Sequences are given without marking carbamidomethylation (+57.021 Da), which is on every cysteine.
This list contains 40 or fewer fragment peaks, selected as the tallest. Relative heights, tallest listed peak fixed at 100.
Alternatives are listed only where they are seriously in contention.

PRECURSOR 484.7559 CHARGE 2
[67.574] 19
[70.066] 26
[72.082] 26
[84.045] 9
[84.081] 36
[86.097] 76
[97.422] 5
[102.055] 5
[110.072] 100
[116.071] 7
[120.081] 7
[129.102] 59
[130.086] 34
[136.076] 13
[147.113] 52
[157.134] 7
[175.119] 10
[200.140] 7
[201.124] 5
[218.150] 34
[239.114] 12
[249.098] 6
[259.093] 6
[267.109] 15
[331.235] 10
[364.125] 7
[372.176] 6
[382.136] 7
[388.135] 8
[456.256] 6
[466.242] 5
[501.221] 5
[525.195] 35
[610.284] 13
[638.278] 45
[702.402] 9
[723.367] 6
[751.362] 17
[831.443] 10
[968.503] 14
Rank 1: HEDE(+14.02)LLAK
How sure: good
Also possible: nothing close
Molecular formula: C42H69N11O15
Calculated mass: 967.4975 Da
Mass error: -0.2 ppm
Intensity explained: 83%
Species: Mus musculus
Measured neutral mass: 967.497 Da
Stretches of unproven order: none
Fragment ions:
[67.574] 19 none
[70.066] 26 none
[72.082] 26 none
[84.045] 9 imm E-H2O
[84.081] 36 imm K-NH3
[86.097] 76 imm L/I
[97.422] 5 none
[102.055] 5 imm E
[110.072] 100 imm H
[116.071] 7 none
[120.081] 7 none
[129.102] 59 y1-H2O
[130.086] 34 y1-NH3
[136.076] 13 none
[147.113] 52 y1
[157.134] 7 none
[175.119] 10 none
[200.140] 7 y2-H2O
[201.124] 5 y2-NH3
[218.150] 34 y2
[239.114] 12 a2
[249.098] 6 b2-H2O
[259.093] 6 int. DE(+14.02)
[267.109] 15 b2
[331.235] 10 y3
[364.125] 7 b3-H2O
[372.176] 6 int. DE(+14.02)L
[382.136] 7 b3
[388.135] 8 int. EDE(+14.02)
[456.256] 6 none
[466.242] 5 none
[501.221] 5 int. EDE(+14.02)L
[525.195] 35 b4
[610.284] 13 a5
[638.278] 45 b5
[702.402] 9 y6
[723.367] 6 a6
[751.362] 17 b6
[831.443] 10 y7
[968.503] 14 parent

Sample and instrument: Species listed for the study: Homo sapiens and Mus musculus. Conditions of this sample: strain: C2 myotubes; material: myotube lysate pull-down eluate (gel band). Digested with trypsin. The experiment used Q Exactive as its mass spectrometer. The peak lists were processed by MaxQuant, which moves fragments of known charge to their 1+ m/z.